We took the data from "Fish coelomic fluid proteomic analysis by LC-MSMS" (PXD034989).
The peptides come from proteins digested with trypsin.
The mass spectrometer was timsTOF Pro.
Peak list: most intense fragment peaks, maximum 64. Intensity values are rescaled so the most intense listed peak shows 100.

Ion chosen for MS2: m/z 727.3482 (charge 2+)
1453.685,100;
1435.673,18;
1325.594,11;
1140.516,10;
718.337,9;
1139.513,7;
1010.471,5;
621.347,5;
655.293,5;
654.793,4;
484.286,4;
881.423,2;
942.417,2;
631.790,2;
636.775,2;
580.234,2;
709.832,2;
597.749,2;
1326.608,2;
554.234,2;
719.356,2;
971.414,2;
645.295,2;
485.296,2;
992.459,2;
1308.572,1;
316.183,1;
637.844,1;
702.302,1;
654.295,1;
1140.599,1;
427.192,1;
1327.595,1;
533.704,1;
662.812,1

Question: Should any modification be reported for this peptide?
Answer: No.

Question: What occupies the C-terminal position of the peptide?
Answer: Lysine, K.

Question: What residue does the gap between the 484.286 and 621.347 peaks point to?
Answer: That is a gap of 137.061, so it matches histidine (H) (residue mass 137.059).

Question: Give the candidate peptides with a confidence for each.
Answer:
  KWEEEMHHSLK	99%

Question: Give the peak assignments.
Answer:
484.286 y4
621.347 y5
881.423 y7
1010.471 y8
1139.513 y9
1325.594 y10
702.302 b5
554.234 b8(2+)
597.749 b9(2+)
654.295 b10(2+)
992.459 y8-H2O
1308.572 y10-NH3
654.793 y10-NH3(2+)
427.192 b3-NH3
645.295 b10-H2O(2+)
718.337 p-H2O(2+)
1453.685 p
655.293 y10-NH3(2+)+i
1326.608 y10+i

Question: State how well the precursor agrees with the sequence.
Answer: m/z (calc) = 727.3483; error = -0.1 ppm.

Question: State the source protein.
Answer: ferroxidase (LOC109053366, A0A9Q9XP81, Cyprinus carpio), residues 764 to 774; it is shared, with other genes numbering 6.